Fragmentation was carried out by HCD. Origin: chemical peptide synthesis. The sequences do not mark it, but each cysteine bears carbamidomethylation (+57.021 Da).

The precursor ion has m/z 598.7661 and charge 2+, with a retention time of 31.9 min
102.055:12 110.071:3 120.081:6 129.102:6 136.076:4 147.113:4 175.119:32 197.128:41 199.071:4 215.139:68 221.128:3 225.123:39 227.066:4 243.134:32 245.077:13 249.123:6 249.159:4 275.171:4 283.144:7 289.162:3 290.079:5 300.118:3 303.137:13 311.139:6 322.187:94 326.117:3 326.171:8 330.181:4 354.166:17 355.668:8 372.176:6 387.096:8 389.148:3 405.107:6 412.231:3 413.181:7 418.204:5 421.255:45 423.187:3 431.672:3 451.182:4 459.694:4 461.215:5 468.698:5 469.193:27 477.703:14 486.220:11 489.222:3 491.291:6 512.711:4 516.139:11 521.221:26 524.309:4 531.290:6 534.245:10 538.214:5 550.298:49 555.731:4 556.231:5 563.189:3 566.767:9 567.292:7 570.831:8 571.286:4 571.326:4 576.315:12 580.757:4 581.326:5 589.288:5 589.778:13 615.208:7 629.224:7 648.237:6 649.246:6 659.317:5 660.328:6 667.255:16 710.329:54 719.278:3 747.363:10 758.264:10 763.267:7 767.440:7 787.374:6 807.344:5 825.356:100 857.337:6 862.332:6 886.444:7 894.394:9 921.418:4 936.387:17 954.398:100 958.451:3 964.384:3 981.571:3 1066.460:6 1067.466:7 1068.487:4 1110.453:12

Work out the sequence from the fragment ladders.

Precursor m/z 598.7661, charge 2+, neutral mass 1195.518 Da.

From a start of water plus a proton (19.018), the y ions read from the C-terminal end:
y1 175.119: +156.101 = R
y2 322.187: +147.068 = F
y3 421.255: +99.068 = V
y4 550.298: +129.043 = E
y5 710.329: +160.031 = C(+57.02)
y6 825.356: +115.027 = D
y7 954.398: +129.042 = E
Delta mass, final y ion to intact peptide (MH+): 242.13 = a gap that could be E + L/I, or K + N

The b series is read from the N-terminus and starts from a proton (1.007):
b2 243.134: +242.127 = a gap that could be E + L/I, or K + N
b3 372.176: +129.042 = E

So far the sequence reads (242.127 Da)EDCEVFR, with masses in place of the unread parts.

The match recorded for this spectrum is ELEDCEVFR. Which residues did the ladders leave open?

EL weighs 242.127, for the gap of 242.127.
Total: 1195.518 Da calculated, 1195.518 Da from the precursor.

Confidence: very high
Annotation: 102.055 is a_1, 120.081 is immonium F, 175.119 is y_1, 215.139 is a_2, 225.123 is b_2-H2O, 227.066 is internal ED-H2O, 243.134 is b_2, 245.077 is internal ED, 290.079 is internal CE, 322.187 is y_2, 354.166 is b_3-H2O, 355.668 is y_5 2+, 372.176 is b_3, 387.096 is internal EDC-H2O, 389.148 is internal CEV, 405.107 is internal EDC, 413.181 is y_6 2+, 421.255 is y_3, 468.698 is y_7-H2O 2+, 469.193 is b_4-H2O, 477.703 is y_7 2+, 534.245 is y_8 2+, 550.298 is y_4, 629.224 is b_5-H2O, 710.329 is y_5, 758.264 is b_6-H2O, 807.344 is y_6-H2O, 825.356 is y_6, 857.337 is b_7-H2O, 936.387 is y_7-H2O, 954.398 is y_7